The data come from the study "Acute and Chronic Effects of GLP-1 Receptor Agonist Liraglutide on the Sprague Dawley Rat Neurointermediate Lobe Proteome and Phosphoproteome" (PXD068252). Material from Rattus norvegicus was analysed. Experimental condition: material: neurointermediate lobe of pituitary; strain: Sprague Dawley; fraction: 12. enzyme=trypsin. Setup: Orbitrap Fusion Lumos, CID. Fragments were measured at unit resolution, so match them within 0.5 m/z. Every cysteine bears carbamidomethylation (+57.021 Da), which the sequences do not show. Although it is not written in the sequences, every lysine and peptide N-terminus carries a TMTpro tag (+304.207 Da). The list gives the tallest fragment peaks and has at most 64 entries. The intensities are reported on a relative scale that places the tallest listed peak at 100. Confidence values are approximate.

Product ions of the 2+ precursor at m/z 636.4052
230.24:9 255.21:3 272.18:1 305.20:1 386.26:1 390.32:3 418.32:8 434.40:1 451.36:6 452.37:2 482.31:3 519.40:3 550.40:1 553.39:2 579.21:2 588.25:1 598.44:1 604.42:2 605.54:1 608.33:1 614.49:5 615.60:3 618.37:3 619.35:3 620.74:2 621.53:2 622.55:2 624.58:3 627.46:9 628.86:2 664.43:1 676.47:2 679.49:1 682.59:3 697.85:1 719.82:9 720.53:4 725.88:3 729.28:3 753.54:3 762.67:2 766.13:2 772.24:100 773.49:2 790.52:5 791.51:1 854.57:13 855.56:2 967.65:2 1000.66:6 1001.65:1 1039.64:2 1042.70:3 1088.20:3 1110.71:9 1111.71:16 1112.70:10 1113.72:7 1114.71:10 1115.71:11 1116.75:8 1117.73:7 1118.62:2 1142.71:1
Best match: LTLSAPLPR
Estimated confidence: 98%
Elemental formula: C52[13C]7H103N13[15N]2O15 | Calculated mass: 1270.7934 Da | Mass error: +2.0 ppm | Share of listed intensity explained: 20% | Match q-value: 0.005 | Protein: Dynamin-3 (Dnm3, Q08877) | Location: 780-788 | Organism: Rattus norvegicus
Fragment assignments:
230.24:9 [?] 255.21:3 [y2-NH3] 272.18:1 [y2] 305.20:1 [?] 386.26:1 [?] 390.32:3 [a1] 418.32:8 [b1] 434.40:1 [?] 451.36:6 [?] 452.37:2 [?] 482.31:3 [y4] 519.40:3 [b2] 550.40:1 [?] 553.39:2 [?] 579.21:2 [?] 588.25:1 [?] 598.44:1 [?] 604.42:2 [?] 605.54:1 [?] 608.33:1 [?] 614.49:5 [b3-H2O] 615.60:3 [?] 618.37:3 [?] 619.35:3 [?] 620.74:2 [?] 621.53:2 [?] 622.55:2 [?] 624.58:3 [?] 627.46:9 [parent-H2O^2+] 628.86:2 [?] 664.43:1 [?] 676.47:2 [?] 679.49:1 [?] 682.59:3 [?] 697.85:1 [?] 719.82:9 [?] 720.53:4 [?] 725.88:3 [?] 729.28:3 [?] 753.54:3 [y7] 762.67:2 [?] 766.13:2 [?] 772.24:100 [?] 773.49:2 [b5-NH3] 790.52:5 [b5] 791.51:1 [b5 13C] 854.57:13 [y8] 855.56:2 [y8 13C] 967.65:2 [?] 1000.66:6 [b7] 1001.65:1 [b7 13C] 1039.64:2 [?] 1042.70:3 [?] 1088.20:3 [?] 1110.71:9 [?] 1111.71:16 [?] 1112.70:10 [?] 1113.72:7 [?] 1114.71:10 [?] 1115.71:11 [?] 1116.75:8 [?] 1117.73:7 [?] 1118.62:2 [?] 1142.71:1 [?]